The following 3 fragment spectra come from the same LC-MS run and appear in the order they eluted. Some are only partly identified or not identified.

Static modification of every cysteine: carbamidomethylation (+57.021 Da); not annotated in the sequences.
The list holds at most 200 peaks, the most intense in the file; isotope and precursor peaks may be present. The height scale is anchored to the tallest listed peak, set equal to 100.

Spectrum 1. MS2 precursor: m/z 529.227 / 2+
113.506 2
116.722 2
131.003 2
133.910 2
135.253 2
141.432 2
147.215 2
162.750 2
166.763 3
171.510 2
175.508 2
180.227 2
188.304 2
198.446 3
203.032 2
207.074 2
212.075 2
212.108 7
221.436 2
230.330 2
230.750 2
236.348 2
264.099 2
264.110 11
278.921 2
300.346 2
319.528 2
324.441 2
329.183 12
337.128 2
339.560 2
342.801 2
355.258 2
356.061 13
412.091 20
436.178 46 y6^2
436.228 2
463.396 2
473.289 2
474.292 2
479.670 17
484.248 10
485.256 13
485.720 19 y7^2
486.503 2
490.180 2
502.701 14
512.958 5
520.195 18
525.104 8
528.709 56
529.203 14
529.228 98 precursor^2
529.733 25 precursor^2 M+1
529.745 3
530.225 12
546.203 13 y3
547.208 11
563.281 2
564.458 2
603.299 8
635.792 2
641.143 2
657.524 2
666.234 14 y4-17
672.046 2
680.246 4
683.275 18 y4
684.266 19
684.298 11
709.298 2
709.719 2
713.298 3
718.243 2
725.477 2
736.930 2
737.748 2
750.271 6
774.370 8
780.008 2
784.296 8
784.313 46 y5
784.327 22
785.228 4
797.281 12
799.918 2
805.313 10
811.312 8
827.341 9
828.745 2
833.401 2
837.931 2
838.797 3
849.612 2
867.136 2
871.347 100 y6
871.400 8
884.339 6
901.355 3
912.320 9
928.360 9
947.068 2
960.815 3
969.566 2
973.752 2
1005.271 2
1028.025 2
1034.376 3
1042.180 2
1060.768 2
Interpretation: SVSTHY[Phospho]QR, probable
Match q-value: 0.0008; Neutral mass: 1056.439 Da

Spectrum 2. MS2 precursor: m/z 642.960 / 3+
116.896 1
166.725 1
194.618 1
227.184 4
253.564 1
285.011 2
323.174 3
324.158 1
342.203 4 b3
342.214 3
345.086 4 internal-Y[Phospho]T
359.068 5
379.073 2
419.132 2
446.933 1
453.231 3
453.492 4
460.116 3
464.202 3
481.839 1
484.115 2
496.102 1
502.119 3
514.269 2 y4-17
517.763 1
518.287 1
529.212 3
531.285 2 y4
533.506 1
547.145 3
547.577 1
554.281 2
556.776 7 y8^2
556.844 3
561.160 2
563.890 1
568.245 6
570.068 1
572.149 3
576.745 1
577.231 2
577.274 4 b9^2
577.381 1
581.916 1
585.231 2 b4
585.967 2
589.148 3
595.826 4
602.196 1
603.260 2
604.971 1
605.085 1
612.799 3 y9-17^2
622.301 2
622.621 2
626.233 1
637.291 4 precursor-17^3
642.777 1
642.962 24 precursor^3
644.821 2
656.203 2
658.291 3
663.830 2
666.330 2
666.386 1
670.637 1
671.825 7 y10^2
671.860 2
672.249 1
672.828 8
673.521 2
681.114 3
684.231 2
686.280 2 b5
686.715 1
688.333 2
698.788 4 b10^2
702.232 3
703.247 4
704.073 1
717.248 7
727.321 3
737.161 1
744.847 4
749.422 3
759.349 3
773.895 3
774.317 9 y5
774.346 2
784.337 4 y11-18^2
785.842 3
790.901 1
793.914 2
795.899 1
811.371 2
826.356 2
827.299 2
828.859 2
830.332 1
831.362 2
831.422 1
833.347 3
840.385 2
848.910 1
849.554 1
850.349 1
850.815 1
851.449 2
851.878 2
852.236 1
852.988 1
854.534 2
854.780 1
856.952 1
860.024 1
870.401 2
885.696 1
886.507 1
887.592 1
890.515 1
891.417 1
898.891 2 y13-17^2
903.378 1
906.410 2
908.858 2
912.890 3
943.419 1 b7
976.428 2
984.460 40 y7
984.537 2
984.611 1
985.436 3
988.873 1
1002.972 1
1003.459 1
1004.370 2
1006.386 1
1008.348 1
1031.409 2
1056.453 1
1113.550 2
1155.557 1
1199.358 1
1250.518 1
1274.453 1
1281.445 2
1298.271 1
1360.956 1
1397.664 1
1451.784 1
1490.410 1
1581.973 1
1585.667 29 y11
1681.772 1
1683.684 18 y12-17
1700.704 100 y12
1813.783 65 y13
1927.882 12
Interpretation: LLDY[Phospho]TEKPLY[Phospho]ENLR, confident
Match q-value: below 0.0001; Neutral mass: 1925.858 Da

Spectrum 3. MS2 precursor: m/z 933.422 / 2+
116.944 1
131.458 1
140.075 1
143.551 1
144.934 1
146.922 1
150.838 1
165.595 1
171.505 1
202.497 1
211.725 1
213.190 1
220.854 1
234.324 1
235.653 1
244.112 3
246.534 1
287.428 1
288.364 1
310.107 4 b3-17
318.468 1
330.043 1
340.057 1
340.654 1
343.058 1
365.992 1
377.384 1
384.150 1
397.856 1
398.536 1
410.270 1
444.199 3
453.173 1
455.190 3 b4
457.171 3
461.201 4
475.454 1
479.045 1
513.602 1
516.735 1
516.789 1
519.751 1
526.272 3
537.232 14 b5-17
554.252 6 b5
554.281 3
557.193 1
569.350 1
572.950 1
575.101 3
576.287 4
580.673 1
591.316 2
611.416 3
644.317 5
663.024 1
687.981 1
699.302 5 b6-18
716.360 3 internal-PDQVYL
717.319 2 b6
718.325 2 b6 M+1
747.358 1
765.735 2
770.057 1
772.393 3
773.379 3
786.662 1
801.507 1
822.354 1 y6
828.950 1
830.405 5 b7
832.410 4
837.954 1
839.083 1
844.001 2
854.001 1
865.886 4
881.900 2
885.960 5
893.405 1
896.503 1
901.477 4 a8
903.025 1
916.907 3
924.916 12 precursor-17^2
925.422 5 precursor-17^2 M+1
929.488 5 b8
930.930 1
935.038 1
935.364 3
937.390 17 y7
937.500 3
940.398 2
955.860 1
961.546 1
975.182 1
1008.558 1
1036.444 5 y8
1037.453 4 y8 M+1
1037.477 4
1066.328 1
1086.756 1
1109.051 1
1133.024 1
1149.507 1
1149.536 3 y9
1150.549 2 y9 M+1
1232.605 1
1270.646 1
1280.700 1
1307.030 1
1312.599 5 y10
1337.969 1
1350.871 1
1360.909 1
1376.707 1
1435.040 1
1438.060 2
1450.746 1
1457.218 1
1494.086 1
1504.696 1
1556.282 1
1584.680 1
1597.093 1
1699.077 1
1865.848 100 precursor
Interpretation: NPDQVYLVDY[Phospho]GLAYR, possible; NPDQVYLVDYGLAY[Phospho]R, unlikely
Neutral mass: 1864.829 Da

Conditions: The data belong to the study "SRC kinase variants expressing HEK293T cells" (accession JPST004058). The sample analysed here came from Homo sapiens. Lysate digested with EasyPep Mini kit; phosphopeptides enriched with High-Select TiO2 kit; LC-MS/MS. Protease for the digest: trypsin.